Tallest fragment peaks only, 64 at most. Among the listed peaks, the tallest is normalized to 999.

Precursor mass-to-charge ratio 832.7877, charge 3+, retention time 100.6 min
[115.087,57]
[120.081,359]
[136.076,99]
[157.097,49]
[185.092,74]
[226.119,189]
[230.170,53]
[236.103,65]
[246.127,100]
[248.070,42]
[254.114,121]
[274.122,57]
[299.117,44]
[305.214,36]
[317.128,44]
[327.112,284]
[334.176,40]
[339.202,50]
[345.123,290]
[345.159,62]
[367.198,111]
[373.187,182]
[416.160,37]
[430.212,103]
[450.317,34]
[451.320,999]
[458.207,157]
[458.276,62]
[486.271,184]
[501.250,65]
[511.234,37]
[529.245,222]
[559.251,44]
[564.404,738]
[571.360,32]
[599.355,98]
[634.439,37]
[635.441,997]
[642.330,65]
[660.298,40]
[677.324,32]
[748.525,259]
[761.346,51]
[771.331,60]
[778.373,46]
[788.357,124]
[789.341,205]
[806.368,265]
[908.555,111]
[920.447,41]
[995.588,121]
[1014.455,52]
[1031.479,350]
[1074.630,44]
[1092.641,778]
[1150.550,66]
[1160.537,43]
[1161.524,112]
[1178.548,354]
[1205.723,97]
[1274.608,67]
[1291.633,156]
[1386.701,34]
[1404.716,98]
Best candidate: LGYAGNTEPQFIIPSC(+57.02)IAIK(+304.21), probability 99%
PTMs: carbamidomethylation on C16 and a TMTpro tag on K20
Monoisotopic mass: 2495.3419 Da
Precursor mass error: -0.2 ppm
Explained intensity: 89%
Bonds covered: 13 of 19
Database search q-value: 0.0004
Measured neutral mass: 2495.341 Da
Order not fixed by the main ion series: L1-Y3, A4-T7, P9-Q10
Labelled peaks: 120.081 (imm(F)), 136.076 (imm(Y)), 157.097 (internal PS-28), 185.092 (internal PS), 226.119 (internal PQ), 246.127 (internal C(+57.02)I-28), 248.070 (internal SC(+57.02)), 274.122 (internal C(+57.02)I), 305.214 (tag ion), 327.112 (internal PSC(+57.02)-18), 334.176 (b3), 345.123 (internal PSC(+57.02)), 345.159 (internal C(+57.02)IA), 373.187 (internal PQF), 451.320 (y1), 458.207 (internal IPSC(+57.02)), 486.271 (internal PQFI), 529.245 (internal PSC(+57.02)IA), 559.251 (b6-17), 564.404 (y2), 599.355 (internal PQFII), 635.441 (y3), 642.330 (internal PSC(+57.02)IAI), 660.298 (b7-17), 677.324 (b7), 748.525 (y4), 778.373 (a8), 788.357 (b8-18), 789.341 (b8-17), 806.368 (b8), 908.555 (y5), 995.588 (y6), 1014.455 (b10-17), 1031.479 (b10), 1074.630 (y7-18), 1092.641 (y7), 1150.550 (a11), 1160.537 (b11-18), 1161.524 (b11-17), 1178.548 (b11), 1205.723 (y8), 1274.608 (b12-17), 1291.633 (b12), 1386.701 (b13-18), 1404.716 (b13)

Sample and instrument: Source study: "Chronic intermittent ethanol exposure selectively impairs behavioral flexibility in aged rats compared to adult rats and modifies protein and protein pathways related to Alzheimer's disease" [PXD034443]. Origin (species): Rattus norvegicus. Proteolysis was carried out with trypsin. Source instrument: Q Exactive HF.